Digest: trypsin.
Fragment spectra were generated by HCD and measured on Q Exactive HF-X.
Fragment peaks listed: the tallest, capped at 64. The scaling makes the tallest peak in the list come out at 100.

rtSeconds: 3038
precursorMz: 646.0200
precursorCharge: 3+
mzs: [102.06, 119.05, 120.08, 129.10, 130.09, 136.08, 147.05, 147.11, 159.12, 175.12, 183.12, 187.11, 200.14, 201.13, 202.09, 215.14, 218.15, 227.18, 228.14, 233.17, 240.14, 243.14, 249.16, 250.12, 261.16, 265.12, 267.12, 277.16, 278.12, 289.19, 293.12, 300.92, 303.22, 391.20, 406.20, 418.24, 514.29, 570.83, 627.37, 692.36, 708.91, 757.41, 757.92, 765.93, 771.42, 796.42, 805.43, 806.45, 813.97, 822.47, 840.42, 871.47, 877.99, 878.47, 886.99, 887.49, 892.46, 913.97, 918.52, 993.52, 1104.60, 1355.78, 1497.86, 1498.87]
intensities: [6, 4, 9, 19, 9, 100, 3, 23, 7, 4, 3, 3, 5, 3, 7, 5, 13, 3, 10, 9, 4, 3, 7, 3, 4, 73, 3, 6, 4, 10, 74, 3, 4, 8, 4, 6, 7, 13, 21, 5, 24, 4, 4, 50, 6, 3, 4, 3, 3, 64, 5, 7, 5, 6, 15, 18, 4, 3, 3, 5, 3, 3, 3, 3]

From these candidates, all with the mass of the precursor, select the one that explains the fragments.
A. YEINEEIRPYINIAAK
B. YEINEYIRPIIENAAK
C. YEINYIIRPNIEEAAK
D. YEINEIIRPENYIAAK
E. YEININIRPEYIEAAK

C, YEINYIIRPNIEEAAK. Tally of matched b and y ions: 9 for A, 9 for B, 14 for C, 9 for D and 10 for E.

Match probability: 0.99
Identified fragments: immonium Y at 136.08, b2+ at 293.12, a2+ at 265.12, y14++ at 822.47, y13++ at 765.93, y12++ at 708.91, y1+ at 147.11, y11++ at 627.37, y1-H2O+ at 129.10, y15++ 13C at 887.49, y15++ at 886.99, y2+ at 218.15, y10++ at 570.83, y3+ at 289.19, int. IN at 228.14, y1-NH3+ at 130.09, int. INY at 391.20, y9++ at 514.29, y8+ at 871.47, int. YI-CO at 249.16, immonium E at 102.06, y15-NH3++ at 878.47, int. YI at 277.16, y4+ at 418.24, y2-H2O+ at 200.14, int. EI-CO at 215.14, y15-H2O++ at 877.99, int. NY at 278.12, b3+ at 406.20, y13-NH3++ 13C at 757.92, y13-NH3++ at 757.41, b7-NH3+ at 892.46, int. NY-CO at 250.12, int. EI at 243.14, int. II at 227.18, y2-NH3+ at 201.13